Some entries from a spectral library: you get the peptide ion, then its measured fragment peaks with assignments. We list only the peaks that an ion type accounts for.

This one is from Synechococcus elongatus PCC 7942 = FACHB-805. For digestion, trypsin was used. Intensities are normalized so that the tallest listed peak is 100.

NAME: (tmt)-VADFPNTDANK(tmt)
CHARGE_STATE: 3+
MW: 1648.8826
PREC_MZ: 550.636
#peak_mz|int|label
120.081|17.0|Imm-F
230.170|100.0|whole tag
301.244|28.1|a1
329.239|45.2|b1
376.276|36.9|y1
400.276|6.3|b2
473.292|5.1|y2-NH3
490.318|15.5|y2
515.303|64.9|b3
561.355|14.9|y3
634.376|6.2|a4
662.371|29.5|b4
How sure: 0.99